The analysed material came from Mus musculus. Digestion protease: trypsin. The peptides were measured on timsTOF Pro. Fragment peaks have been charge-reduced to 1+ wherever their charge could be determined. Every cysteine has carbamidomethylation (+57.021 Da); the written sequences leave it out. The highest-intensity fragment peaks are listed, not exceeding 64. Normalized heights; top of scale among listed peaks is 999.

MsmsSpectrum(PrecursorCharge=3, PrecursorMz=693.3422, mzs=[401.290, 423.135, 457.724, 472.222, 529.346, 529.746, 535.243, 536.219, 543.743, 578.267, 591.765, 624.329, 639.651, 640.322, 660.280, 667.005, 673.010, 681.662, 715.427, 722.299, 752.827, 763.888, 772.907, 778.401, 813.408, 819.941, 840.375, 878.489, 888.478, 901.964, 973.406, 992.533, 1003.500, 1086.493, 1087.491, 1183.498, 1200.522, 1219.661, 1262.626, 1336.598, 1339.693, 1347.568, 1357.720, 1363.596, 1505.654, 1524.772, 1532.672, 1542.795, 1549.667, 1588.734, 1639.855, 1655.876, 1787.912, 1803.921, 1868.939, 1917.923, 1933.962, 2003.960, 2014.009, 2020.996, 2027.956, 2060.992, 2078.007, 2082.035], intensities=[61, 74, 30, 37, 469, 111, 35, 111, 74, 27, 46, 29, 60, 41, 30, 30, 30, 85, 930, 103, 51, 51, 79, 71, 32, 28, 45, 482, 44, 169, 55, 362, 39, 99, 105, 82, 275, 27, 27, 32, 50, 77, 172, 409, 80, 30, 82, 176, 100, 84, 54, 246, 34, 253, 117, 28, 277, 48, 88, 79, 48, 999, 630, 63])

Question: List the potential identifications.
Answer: GSMM[Oxidation]LWHNLNYWQLLR
Confidence: 0.99

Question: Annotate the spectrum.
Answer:
y3 401.290
b4 423.135
b5-64 472.222
y4 529.346
b9-17^2+ 535.243
b5 536.219
b9^2+ 543.743
b10-18^2+ 591.765
y5 715.427
b6 722.299
y12-17^2+ 819.941
y6 878.489
y13^2+ 901.964
b8 973.406
y7 992.533
b9 1086.493
b9 M+1 1087.491
b10-17 1183.498
b10 1200.522
y9 1219.661
y10-17 1339.693
b11 1363.596
y11 1542.795
b12 1549.667
y12 1655.876
y14 1933.962
y15-17 2003.960
y15 2020.996
parent 2078.007

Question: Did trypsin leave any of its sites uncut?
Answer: No missed cleavages.

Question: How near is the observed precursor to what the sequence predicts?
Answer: The m/z calculates to 693.3415, so the error is +1.0 ppm.

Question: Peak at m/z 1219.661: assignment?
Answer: The peak at m/z 1219.661 is the ion y9, which here means the last 9 residues (NLNYWQLLR), charge 1+.